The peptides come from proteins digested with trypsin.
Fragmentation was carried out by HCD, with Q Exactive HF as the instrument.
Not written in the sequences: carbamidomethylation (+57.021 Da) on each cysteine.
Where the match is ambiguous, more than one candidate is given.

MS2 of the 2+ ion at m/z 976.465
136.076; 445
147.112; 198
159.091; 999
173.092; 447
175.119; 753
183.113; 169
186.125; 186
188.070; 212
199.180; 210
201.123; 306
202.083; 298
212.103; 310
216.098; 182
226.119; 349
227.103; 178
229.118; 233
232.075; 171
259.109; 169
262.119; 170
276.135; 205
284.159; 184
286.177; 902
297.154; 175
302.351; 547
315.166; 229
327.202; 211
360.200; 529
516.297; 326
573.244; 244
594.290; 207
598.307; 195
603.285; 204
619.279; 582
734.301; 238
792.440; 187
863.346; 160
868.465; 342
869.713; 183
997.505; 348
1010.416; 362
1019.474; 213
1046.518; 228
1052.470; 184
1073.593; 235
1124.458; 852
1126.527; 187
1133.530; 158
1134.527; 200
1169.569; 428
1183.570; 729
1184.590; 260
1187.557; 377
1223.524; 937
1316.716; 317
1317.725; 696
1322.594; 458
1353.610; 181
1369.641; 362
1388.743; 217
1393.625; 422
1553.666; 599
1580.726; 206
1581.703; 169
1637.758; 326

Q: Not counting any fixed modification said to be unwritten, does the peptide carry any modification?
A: The answer is no.

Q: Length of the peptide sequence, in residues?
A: Its length is 18 residues.

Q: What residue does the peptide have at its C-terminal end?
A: Residue: arginine (R).

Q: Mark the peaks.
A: y1 = 175.119; y3 = 360.200; y6 = 619.279; y7 = 734.301; y8 = 863.346; y9 = 1010.416; y10 = 1124.458; y11 = 1223.524; y12 = 1322.594; y13 = 1393.625; y14 = 1553.666; b2 = 173.092; b3 = 286.177

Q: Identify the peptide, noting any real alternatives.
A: TALICAVVNFEDGSDGQR (high)

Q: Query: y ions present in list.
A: y1, y3, y6, y7, y8, y9, y10, y11, y12, y13 and y14.